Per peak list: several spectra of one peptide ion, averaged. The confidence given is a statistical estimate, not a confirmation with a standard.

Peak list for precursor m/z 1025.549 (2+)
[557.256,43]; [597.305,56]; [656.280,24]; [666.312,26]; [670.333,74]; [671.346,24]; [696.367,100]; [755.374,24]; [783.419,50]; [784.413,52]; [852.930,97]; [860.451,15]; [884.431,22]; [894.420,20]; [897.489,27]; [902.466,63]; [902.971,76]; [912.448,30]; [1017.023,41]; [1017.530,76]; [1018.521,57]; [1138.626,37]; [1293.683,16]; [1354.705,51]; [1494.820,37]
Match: FVVHNVSELELLLMHNR, firm, 99%
Mods: none; Elemental formula: C92H148N26O25S; Cleavages seen: 9 of 16; Order not shown by the fragments: F1-V2, L9-L12, M14-R17
Fragment assignments: y(4) = 557.256; y(5) = 670.333; y(9) = 1138.626; y(11) = 1354.705; y(13) 2+ = 784.413; y(14) 2+ = 852.930; y(15) 2+ = 902.466; b(5) = 597.305; b(6) = 696.367; b(7) = 783.419; b(8) = 912.448; b(8)-H2O = 894.420; parent-NH3 2+ = 1017.023; y(5) 13C = 671.346; y(15) 2+ 13C = 902.971; parent-NH3 2+ 13C = 1017.530

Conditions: The sample under study is from Zea mays. Spectra were acquired by CID fragmentation.